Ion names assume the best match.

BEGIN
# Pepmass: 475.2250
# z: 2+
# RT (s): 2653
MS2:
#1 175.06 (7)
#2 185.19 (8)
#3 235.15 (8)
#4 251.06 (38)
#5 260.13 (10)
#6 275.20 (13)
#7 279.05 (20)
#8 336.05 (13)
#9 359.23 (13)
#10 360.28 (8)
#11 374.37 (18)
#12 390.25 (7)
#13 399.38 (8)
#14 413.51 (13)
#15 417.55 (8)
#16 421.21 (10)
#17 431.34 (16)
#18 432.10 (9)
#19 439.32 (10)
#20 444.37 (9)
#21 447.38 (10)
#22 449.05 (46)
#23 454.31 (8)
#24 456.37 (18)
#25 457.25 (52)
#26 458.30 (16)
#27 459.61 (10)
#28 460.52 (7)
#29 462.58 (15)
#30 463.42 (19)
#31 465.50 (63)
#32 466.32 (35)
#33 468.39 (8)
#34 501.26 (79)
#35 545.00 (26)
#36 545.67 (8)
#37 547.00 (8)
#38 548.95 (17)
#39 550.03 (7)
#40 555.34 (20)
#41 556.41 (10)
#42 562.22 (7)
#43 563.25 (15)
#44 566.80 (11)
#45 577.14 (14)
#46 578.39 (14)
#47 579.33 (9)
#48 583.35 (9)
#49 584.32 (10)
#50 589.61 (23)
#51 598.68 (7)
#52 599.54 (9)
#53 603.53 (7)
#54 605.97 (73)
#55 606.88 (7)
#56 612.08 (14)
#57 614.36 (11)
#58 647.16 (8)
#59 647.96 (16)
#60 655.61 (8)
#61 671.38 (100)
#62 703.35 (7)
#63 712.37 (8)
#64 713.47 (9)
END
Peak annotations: y1 (175.06); y3 (501.26); y4 (614.36); y5 (671.38); b2 (279.05); b3 (336.05); b4 (449.05); b5 (612.08); a2 (251.06)
Match: DYGIYYR
Confidence in the match: 0.99
Mods: none
Theoretical neutral mass: 948.4341 Da
Mass error: +1.4 ppm
Matched intensity: 29%
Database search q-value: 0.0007
Measured neutral mass: 948.435 Da
Order taken from the database: D1-Y2

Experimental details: Peptides were produced with trypsin as the protease. Peptide fragmentation: CID. Low-resolution MS/MS; allow 0.5 m/z on fragment masses.